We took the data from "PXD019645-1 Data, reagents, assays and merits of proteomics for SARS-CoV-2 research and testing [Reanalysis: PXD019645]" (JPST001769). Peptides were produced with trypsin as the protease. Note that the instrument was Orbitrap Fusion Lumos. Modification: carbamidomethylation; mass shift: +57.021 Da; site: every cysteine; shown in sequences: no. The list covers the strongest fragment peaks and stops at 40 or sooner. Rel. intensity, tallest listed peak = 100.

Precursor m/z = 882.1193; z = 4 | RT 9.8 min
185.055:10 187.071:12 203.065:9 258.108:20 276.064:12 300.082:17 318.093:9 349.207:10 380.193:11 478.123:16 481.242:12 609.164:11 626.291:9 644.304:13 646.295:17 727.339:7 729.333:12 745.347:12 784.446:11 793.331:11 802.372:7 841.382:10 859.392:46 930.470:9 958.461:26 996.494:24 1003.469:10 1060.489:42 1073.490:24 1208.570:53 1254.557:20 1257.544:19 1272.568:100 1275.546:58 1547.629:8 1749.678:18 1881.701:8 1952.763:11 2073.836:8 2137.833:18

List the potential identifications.
IEHTYTGGVDSDLGEAMSDCDPDGPLM[+15.9949]CHTTK [near certain, 99%]

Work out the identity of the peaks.
349.207 y3; 646.295 y5; 793.331 y6; 1003.469 y8; 1060.489 y9; 1272.568 y11; 1547.629 y13; 1749.678 y15; 2137.833 y19; 380.193 b3; 481.242 b4; 644.304 b5; 745.347 b6; 802.372 b7; 859.392 b8; 958.461 b9; 1073.490 b10; 1275.546 b12; 729.333 y6-CH4SO; 996.494 y9-CH4SO; 1208.570 y11-CH4SO; 1254.557 y11-H2O; 2073.836 y19-CH4SO; 626.291 b5-H2O; 727.339 b6-H2O; 841.382 b8-H2O; 1257.544 b12-H2O; 930.470 a9; 185.055 int(DS-H2O); 187.071 int(GE); 203.065 int(DS); 258.108 int(GEA); 276.064 int(DC); 300.082 int(DSD-H2O); 318.093 int(DSD); 478.123 int(SDCD)

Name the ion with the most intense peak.
That's y11 at m/z 1272.568, in other words the last 11 residues (PDGPLMCHTTK), charge 1+.

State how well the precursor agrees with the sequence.
m/z (calc) = 882.1192; error = +0.1 ppm.

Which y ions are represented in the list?
y3, y5, y6, y8, y9, y11, y13, y15 and y19.

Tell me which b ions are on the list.
b3, b4, b5, b6, b7, b8, b9, b10 and b12.